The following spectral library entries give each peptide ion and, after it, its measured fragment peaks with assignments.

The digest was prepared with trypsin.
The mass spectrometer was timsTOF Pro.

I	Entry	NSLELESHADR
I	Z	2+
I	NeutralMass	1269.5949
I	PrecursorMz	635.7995
M/Z	Relative	Ion
266.15	10
270.14	12
297.15	14	b3-18
298.14	10	b3-17
300.13	9
315.16	16	b3
362.18	9
395.19	11
398.17	12
416.21	20	a4
443.25	15	int. SLEL
444.20	15	b4
478.72	9	y8(2+)
484.17	12
493.24	31
498.23	14
498.24	10	y4
500.15	9
503.64	10
507.71	11
535.76	9
540.27	11	b5-17
569.77	10
569.78	9	y10-18(2+)
571.30	15
578.78	11	y10(2+)
579.78	12
579.81	9
583.27	9
585.27	100	y5
588.27	9
595.28	20
611.36	9
616.37	10
618.77	10
620.27	9
626.80	10	prec-18(2+)
627.29	20	prec-17(2+)
630.33	9
654.28	9
659.27	9
670.31	10
684.33	13
696.29	11	y6-18
697.31	9
714.31	73	y6
782.32	11
802.45	57
809.34	11
827.40	94	y7
855.41	11
859.48	9
873.49	11
874.49	16
882.43	13
885.49	11
895.42	9
933.45	15
939.41	20	y8-17
939.44	16
956.43	58
956.45	36	y8
989.50	11
1069.53	31	y9
$$$$
Reliability: confident

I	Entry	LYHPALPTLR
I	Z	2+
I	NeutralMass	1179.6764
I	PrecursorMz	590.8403
M/Z	Relative	Ion
259.15	3	b2-18
269.18	3
288.20	4	y2
301.13	11	int. YH
329.12	3
355.17	2
357.09	3
370.22	5
370.23	4
380.17	3
381.18	3
396.20	5	b3-18
399.24	3
401.22	3
409.18	3
411.18	2
411.25	4
414.21	23	b3
426.18	4
443.76	7	y8-18(2+)
444.27	5
452.77	12	y8(2+)
462.76	4
464.22	3
469.26	3
469.28	6	y4-17
486.30	7	y4
525.30	4	y9-18(2+)
545.74	3
566.31	3
573.33	4
582.78	3
588.24	3
599.38	14	y5
599.41	3
611.24	3
634.34	3
667.38	3	a6
670.43	6	y6
692.32	2
695.38	3	b6
698.32	3
713.40	3
723.44	3
723.46	2
766.89	3
767.47	100	y7
769.56	4
789.42	3
822.47	3
839.45	4
848.42	3
886.34	4
904.54	4	y8
905.47	3
905.53	3
906.18	4
906.54	4
917.48	3
921.47	5
990.41	3
1036.55	2
1085.52	3
1085.55	3
$$$$
Reliability: confident

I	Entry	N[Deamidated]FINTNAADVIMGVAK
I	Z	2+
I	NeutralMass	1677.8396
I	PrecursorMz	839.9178
M/Z	Relative	Ion
263.10	18	b2
264.10	11
296.09	12
311.13	10
374.24	37	y4
376.19	20	b3
398.17	11
439.23	12
462.17	12
472.23	13	b4-18
478.19	12
490.23	20	b4
500.00	11
505.27	24	y5
508.26	12
511.23	11
545.26	12
558.28	14
567.28	15
574.25	17	b5-17
591.28	11	b5
610.80	12
618.36	45	y6
619.33	11
642.27	11
643.83	34	y13-17(2+)
644.82	11
700.37	24	y14-17(2+)
708.88	18	y14(2+)
710.31	12
717.42	11	y7
759.32	11	b7-17
776.33	11
776.36	33	b7
782.90	11
783.36	12
817.83	10
818.33	12
823.88	13
830.88	17
830.92	17	prec-18(2+)
831.42	24	prec-17(2+)
831.92	31	prec-17(2+)+i
832.41	20
832.45	74	y8
842.36	14
847.38	12	b8
865.60	11
903.48	46	y9
904.49	58
932.97	12
946.51	12
974.53	100	y10
978.74	12
1061.49	11	b10
1064.51	12
1065.60	13
1088.57	28	y11
1089.57	30	y11+i
1189.61	27	y12
1190.62	47
1303.66	42	y13
1304.64	29
1308.33	12
$$$$
Reliability: fairly confident